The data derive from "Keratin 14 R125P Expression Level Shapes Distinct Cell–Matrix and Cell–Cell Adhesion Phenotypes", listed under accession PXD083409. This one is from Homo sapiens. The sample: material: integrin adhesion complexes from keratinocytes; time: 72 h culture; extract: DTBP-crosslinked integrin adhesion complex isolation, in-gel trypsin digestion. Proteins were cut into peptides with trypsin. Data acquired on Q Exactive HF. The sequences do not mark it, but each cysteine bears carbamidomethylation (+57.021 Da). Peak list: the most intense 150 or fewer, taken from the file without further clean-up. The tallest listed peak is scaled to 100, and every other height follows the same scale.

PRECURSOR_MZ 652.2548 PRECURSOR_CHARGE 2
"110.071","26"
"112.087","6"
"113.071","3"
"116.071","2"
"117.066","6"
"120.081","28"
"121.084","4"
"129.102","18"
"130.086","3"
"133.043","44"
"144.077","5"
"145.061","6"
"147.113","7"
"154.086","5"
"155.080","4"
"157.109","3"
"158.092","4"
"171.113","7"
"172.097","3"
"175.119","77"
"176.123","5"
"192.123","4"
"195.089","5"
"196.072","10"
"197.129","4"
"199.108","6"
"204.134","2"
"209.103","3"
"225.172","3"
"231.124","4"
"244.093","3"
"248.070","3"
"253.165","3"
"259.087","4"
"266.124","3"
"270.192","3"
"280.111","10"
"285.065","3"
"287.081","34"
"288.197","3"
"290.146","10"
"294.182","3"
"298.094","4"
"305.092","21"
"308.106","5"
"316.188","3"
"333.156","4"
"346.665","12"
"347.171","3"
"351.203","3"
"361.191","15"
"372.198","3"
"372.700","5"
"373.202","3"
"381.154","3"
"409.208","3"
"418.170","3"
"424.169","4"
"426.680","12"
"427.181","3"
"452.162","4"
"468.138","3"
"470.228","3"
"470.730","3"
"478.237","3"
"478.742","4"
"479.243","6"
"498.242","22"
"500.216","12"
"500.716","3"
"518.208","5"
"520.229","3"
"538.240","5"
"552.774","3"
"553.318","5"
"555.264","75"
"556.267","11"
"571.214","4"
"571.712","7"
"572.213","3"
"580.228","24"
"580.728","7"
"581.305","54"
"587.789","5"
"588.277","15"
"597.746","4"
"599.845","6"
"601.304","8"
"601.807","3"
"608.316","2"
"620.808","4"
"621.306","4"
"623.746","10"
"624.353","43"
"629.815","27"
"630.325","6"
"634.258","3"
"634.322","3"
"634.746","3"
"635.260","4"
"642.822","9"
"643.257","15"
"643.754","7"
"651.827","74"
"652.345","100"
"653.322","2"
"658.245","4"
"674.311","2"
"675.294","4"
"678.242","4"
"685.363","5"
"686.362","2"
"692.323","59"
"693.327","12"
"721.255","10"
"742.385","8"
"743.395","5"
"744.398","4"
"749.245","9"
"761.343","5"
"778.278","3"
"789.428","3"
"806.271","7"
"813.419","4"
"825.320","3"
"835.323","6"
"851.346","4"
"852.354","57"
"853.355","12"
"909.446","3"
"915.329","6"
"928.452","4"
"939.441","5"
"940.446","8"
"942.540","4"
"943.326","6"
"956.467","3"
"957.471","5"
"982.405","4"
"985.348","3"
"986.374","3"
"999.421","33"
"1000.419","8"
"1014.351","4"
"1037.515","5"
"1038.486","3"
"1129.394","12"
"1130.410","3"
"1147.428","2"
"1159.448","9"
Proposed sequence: GSCFCHGHADR (very strong)
Modified residues: only the fixed ones
Formula: C51H74N20O17S2
Theoretical neutral mass: 1302.4982 Da
Share of listed intensity explained: 54%
Cleavages seen: 10 of 10
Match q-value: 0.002
From protein: Laminin subunit beta-3 (LAMB3, Q13751)
Location: 248-258
Organism: Homo sapiens
Termini: one end was not made by the enzyme
Residues whose order the peaks leave open: none
Interpreted peaks: H immonium = 110.07; R-NH3 immonium = 112.09; a2 = 117.07; F immonium = 120.08; F immonium iso1 = 121.08; C(cam) immonium = 133.04; b2 = 145.06; y1-H2O = 157.11; y1-NH3 = 158.09; y1 = 175.12; y1 iso1 = 176.12; internal HG = 195.09; internal HA = 209.10; internal SC = 248.07; internal GHA = 266.12; internal CF-CO = 280.11; b3-H2O = 287.08; y2 = 290.15; internal CH = 298.09; b3 = 305.09; internal CF = 308.11; y6++ = 346.67; internal GHAD = 381.15; y7-NH3++ = 418.17; y7++ = 426.68; y7++ iso1 = 427.18; b4 = 452.16; internal CFC = 468.14; y4 = 498.24; y8++ = 500.22; y8++ iso1 = 500.72; y5-NH3 = 538.24; y5 = 555.26; y5 iso1 = 556.27; y9-NH3++ = 571.71; y9-NH3++ iso1 = 572.21; y9++ = 580.23; y9++ iso1 = 580.73; y10++ = 623.75; parent-H2O++ = 643.26; parent-H2O++ iso1 = 643.75; y6-H2O = 674.31; y6-NH3 = 675.29; y6 = 692.32; y6 iso1 = 693.33; a6 = 721.26; b6 = 749.25; a7 = 778.28; b7 = 806.27; y7-NH3 = 835.32; y7 = 852.35; y7 iso1 = 853.36; a8 = 915.33; b8 = 943.33; y8 = 999.42; y8 iso1 = 1000.42; b10 = 1129.39; y9 = 1159.45